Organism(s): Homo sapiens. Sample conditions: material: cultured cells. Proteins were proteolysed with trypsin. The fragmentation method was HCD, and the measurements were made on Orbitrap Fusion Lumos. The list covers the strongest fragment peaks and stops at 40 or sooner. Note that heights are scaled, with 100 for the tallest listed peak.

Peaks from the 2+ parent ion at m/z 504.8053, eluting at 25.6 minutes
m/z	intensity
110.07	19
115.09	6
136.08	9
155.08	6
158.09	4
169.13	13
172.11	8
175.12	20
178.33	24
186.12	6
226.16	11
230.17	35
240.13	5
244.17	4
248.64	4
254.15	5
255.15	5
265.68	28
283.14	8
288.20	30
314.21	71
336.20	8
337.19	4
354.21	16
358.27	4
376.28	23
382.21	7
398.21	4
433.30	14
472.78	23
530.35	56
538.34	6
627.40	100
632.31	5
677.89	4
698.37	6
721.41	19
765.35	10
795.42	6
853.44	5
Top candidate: GAGPVPPGK[+229.1629]
Probability correct: 99%
Mods: a TMT 6/10/11-plex tag on K9
Chemical formula: C43[13C]4H78N11[15N]O12
Calculated monoisotopic mass: 1007.5967 Da
Precursor error: -0.6 ppm
Matched intensity: 55%
Species: Homo sapiens
Order not shown by the fragments: G1-P4
Identified fragments:
110.07	19	?
115.09	6	?
136.08	9	?
155.08	6	int GP
158.09	4	a3+
169.13	13	?
172.11	8	?
175.12	20	?
178.33	24	?
186.12	6	?
226.16	11	?
230.17	35	tag ion
240.13	5	?
244.17	4	?
248.64	4	?
254.15	5	int GPV
255.15	5	a4+
265.68	28	?
283.14	8	b4+
288.20	30	?
314.21	71	y4++
336.20	8	?
337.19	4	?
354.21	16	a5+
358.27	4	y1-H2O+
376.28	23	y1+
382.21	7	b5+
398.21	4	?
433.30	14	y2+
472.78	23	?
530.35	56	y3+
538.34	6	?
627.40	100	y4+
632.31	5	?
677.89	4	?
698.37	6	?
721.41	19	?
765.35	10	?
795.42	6	?
853.44	5	?